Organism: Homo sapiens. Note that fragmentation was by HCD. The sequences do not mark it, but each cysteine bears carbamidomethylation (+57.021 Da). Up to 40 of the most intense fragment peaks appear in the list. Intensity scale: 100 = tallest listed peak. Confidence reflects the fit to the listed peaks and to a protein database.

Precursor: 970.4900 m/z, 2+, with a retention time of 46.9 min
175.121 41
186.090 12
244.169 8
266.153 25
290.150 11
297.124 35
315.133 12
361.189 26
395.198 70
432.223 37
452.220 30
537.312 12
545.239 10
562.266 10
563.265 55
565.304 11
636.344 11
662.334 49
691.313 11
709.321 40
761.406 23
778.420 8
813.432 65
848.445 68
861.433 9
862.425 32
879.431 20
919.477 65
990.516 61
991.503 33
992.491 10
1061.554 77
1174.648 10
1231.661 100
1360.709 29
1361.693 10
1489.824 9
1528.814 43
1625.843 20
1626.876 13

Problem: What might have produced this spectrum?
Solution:
1. EGQPPAEGLAAASVVMAADR (99%)

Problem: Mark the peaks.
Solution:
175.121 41 y1
186.090 12 int(GQ)
244.169 8 unassigned
266.153 25 int(PPA)
290.150 11 y2
297.124 35 b3-H2O
315.133 12 b3
361.189 26 y3
395.198 70 int(PPAE)
432.223 37 y4
452.220 30 int(PPAEG)
537.312 12 unassigned
545.239 10 unassigned
562.266 10 b6-H2O
563.265 55 y5
565.304 11 int(PPAEGL)
636.344 11 unassigned
662.334 49 y6
691.313 11 b7-H2O
709.321 40 b7
761.406 23 y7
778.420 8 unassigned
813.432 65 y17(2+)
848.445 68 y8
861.433 9 b9-H2O
862.425 32 unassigned
879.431 20 b9
919.477 65 y9
990.516 61 y10
991.503 33 unassigned
992.491 10 unassigned
1061.554 77 y11
1174.648 10 y12
1231.661 100 y13
1360.709 29 y14
1361.693 10 unassigned
1489.824 9 unassigned
1528.814 43 y16
1625.843 20 y17
1626.876 13 unassigned

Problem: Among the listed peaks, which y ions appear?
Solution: y1, y2, y3, y4, y5, y6, y7, y8, y9, y10, y11, y12, y13, y14, y16 and y17.

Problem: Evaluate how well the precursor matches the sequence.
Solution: The expected m/z is 970.4807, making the error +9.5 ppm.

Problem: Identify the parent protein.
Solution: Testis-specific Y-encoded-like protein 1 (TSPYL1, Q9H0U9), residues 100 to 119.